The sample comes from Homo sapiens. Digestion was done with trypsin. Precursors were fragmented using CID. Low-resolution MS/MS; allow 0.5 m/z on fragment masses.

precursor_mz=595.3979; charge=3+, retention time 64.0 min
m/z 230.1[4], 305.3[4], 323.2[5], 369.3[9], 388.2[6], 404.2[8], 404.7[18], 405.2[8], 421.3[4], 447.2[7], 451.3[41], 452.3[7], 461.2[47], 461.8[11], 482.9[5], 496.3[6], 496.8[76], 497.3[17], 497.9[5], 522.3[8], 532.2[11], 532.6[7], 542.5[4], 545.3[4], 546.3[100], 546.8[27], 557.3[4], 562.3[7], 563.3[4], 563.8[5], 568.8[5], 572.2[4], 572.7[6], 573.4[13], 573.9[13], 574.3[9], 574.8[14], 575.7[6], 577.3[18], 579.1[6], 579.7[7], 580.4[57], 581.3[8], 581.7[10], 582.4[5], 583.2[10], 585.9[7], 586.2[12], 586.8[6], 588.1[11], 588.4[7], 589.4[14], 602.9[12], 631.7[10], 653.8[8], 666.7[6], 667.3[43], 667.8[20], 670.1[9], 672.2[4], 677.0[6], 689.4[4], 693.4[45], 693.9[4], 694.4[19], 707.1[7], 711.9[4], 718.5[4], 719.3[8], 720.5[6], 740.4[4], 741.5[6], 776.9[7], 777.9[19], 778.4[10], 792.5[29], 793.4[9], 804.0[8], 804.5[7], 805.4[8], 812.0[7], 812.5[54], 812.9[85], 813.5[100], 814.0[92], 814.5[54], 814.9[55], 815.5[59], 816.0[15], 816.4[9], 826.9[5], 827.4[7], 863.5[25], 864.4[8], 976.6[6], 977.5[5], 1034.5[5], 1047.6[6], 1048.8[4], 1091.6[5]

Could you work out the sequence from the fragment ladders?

The precursor sits at m/z 595.3979 with charge 3+, so the neutral mass is 1783.172 Da.

y ladder, read from the C-terminal end, beginning with water plus a proton (19.018):
y1 451.3: +432.3 = K(+304.21)
y2 580.4: +129.1 = E
y3 693.4: +113.0 = L/I
y4 792.5: +99.1 = V
y5 863.5: +71.0 = A
y6 976.6: +113.1 = L/I
y7 1047.6: +71.0 = A
From the final y ion to the whole peptide (MH+): 736.6 = K(+304.21) with the terminal +304.21

Match = [TMTpro]-K[TMTpro]ALAVLEK[TMTpro], mass (calc.) = 1783.175 Da. Telling L from I takes more than these masses.

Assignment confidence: confident
Peaks accounted for:
b5++	546.3
b4++	496.8
y2	580.4
b3++	461.2
y3	693.4
b7++	667.3
y1	451.3
y4	792.5
y5	863.5
b2++	404.7
precursor-H2O+++	589.4
b6++	602.9
b1++	369.3
y4 13C	793.4
y5 13C	864.4
y2 13C	581.3
y1 13C	452.3
y7	1047.6
y6	976.6
b5	1091.6